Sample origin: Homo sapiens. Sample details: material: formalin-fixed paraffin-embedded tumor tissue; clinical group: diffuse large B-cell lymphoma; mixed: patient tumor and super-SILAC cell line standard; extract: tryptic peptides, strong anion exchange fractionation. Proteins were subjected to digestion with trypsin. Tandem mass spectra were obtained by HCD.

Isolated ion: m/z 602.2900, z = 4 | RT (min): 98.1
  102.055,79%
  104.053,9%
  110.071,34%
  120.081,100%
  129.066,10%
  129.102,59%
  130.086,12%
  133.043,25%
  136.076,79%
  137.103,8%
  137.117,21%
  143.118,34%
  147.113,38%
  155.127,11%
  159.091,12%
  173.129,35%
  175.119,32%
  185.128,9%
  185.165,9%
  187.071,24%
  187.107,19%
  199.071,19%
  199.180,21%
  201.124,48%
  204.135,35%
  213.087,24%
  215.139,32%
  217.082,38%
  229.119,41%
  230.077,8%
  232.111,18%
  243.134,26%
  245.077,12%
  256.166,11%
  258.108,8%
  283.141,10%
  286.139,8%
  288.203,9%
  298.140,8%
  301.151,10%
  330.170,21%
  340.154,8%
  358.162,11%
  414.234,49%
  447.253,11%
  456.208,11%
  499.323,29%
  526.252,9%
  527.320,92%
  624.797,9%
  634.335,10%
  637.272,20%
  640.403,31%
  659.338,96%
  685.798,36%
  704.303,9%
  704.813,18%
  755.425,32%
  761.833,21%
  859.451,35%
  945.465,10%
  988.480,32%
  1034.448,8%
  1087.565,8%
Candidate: KGDILLDENC[Carbamidomethyl]C[Carbamidomethyl]VESLPDKDGK isolated at M+1, medium; or KGDILLDEN[Deamidated]C[Carbamidomethyl]C[Carbamidomethyl]VESLPDKDGK, very low
A deamidated peptide is hard to tell from a heavier isotope of the unmodified one.
Species: Homo sapiens
Assigned peaks, assuming the first: 102.06 E immonium; 129.10 y1-H2O; 130.09 y1-NH3; 133.04 C(cam) immonium; 147.11 y1; 187.11 y2-NH3; 204.14 y2; 283.14 b3-H2O; 286.14 internal-GDI; 301.15 b3; 330.17 y6^2+; 358.16 internal-LDE; 414.23 b4; 447.25 y4; 456.21 internal-PDKD; 499.32 a5; 527.32 b5; 640.40 b6; 659.34 y6; 704.30 y12^2+; 755.43 b7; 859.45 y8; 988.48 y9; 1087.57 y10